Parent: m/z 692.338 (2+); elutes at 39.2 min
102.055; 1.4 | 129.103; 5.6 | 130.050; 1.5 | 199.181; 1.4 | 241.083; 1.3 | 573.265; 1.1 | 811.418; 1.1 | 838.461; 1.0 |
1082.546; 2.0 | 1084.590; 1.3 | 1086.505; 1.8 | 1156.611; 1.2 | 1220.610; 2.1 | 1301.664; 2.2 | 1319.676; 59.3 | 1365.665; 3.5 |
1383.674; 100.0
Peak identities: b5 573.265; y6 811.418; y8 1082.546; b9-NH3 1086.505; prec 1383.674
Peptide: VSDRDRNLM[Oxidation]VY (60%)

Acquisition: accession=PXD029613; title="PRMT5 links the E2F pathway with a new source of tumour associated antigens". In terms of species, the sample is from Homo sapiens. HLA class I complexes immunoprecipitated with W6/32 antibody, eluted with acetic acid, peptides separated on ProSwift RP-1S into two pooled fractions (even/odd), label-free, Orbitrap Fusion Lumos. Sample conditions: strain: HCT116; material: colon cancer cells. The peptides were not produced by a protease digestion step. The spectra were recorded on Orbitrap Fusion Lumos.